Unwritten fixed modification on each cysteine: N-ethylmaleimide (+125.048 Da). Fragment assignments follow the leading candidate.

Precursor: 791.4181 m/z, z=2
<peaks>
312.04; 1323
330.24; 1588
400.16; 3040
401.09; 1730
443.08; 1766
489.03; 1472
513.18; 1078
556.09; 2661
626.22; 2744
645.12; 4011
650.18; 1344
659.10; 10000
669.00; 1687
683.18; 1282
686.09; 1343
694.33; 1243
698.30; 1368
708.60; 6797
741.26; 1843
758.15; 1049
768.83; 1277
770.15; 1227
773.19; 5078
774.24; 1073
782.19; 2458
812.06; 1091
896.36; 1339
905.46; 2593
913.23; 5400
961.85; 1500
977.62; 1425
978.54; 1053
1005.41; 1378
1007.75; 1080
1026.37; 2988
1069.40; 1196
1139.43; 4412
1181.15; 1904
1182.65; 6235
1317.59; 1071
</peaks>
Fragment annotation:
489.03: y4
626.22: y5 +H
741.26: y6 +D
812.06: y7 +A
913.23: y8 +T
1026.37: y9 +I
1139.43: y10 +L
683.18: y12^2 +LI
330.24: b3 +DTL
443.08: b4 +I
556.09: b5 +L
770.15: b7 +IT
1317.59: b12
659.10: b12^2
708.60: b13^2 +V
312.04: b3-18
782.19: precursor-18^2
Shortlist:
#1 DTLILITADHSHVF (99%)
PTMs: none; Formula: C72H112N18O22; Calculated monoisotopic mass: 1580.8199 Da; From protein: Alkaline phosphatase (Alpi, F8VPQ6)

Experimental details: Peptides were produced with trypsin as the protease. Spectra were acquired by CID fragmentation; the instrument was Orbitrap Fusion Lumos. Fragments were measured at unit resolution, so match them within 0.5 m/z.